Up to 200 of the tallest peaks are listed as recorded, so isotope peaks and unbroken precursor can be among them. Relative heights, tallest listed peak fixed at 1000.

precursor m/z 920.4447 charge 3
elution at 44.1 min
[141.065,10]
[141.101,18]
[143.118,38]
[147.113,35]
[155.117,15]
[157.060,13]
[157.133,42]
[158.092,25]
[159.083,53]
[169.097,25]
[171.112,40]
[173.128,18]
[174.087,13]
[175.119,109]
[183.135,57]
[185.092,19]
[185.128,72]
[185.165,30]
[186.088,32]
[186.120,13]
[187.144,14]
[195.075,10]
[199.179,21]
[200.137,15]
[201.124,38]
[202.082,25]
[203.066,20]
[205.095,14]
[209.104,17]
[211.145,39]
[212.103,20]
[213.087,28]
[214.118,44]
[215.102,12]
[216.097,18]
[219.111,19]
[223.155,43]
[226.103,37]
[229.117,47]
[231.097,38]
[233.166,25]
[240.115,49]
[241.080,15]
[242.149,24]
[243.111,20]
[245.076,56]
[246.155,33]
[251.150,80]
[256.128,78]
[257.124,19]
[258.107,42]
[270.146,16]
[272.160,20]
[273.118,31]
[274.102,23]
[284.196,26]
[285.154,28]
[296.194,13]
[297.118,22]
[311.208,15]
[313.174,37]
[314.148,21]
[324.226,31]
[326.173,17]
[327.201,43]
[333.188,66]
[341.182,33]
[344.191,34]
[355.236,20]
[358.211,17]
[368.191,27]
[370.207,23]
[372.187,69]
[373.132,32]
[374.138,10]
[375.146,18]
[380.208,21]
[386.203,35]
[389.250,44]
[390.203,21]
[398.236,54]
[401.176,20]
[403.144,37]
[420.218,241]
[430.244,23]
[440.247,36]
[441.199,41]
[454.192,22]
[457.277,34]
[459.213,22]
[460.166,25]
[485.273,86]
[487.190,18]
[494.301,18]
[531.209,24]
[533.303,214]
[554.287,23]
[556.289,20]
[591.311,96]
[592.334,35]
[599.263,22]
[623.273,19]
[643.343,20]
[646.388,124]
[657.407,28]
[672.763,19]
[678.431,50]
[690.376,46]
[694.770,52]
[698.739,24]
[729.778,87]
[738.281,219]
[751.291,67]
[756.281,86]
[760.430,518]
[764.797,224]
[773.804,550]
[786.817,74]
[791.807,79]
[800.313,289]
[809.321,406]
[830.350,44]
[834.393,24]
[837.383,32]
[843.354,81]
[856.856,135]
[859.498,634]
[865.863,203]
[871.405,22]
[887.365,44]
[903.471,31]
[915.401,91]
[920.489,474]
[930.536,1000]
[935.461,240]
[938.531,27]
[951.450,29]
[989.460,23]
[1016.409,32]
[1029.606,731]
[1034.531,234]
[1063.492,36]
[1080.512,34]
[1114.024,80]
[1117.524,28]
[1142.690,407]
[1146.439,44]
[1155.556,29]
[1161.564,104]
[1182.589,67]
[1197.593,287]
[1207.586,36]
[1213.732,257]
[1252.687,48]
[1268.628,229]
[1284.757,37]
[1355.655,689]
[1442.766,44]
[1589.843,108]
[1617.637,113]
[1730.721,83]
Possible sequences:
1) ASDEQEDYHASQNAALVAVNLISSAR - 0.99
Calculated monoisotopic mass: 2758.3158 Da | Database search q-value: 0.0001 | Observed mass: 2758.312 Da
Identified fragments:
141.065  b2-H2O
143.118  internal VA-CO
158.092  y1-NH3
171.112  internal VA
173.128  internal IS-CO
175.119  y1
186.088  internal NA
201.124  internal IS
203.066  internal SD
209.104  internal HA
214.118  internal VN
216.097  internal SQ
245.076  internal DE
246.155  y2
257.124  internal NAA
258.107  internal EQ
274.102  b3
284.196  internal ALV
285.154  internal AVN
314.148  internal QNA
327.201  internal VNL
333.188  y3
355.236  internal AALV
370.207  internal NAAL
373.132  internal DEQ
374.138  internal DEQ+i
398.236  internal AVNL
401.176  internal ASQN
403.144  b4
420.218  y4
460.166  internal SDEQ
487.190  internal DYHA
531.209  b5
533.303  y5
646.388  y6
729.778  b13-NH3²⁺
738.281  b13²⁺
760.430  y7
764.797  b14-H2O²⁺
773.804  b14²⁺
800.313  b15-H2O²⁺
809.321  b15²⁺
856.856  b16-H2O²⁺
859.498  y8
865.863  b16²⁺
915.401  b17²⁺
930.536  y9
1029.606  y10
1114.024  b21²⁺
1142.690  y11
1146.439  b10
1213.732  y12
1284.757  y13
1617.637  b15
1730.721  b16
Apparently also in the isolation window: IASNVSAYVNMVSDTLR [z=2] - b2 185.128, b3 272.160, b4 386.203, y3 389.250, b5 485.273, y5 591.311, b7 643.343, y6 690.376, y8 935.461, y9 1034.531, y10 1197.593, y11 1268.628, y12 1355.655

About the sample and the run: This sample is of Arabidopsis thaliana origin. Sample details: strain: PSB-D; material: cell suspension culture. Protease for the digest: trypsin. Instrument = Q Exactive.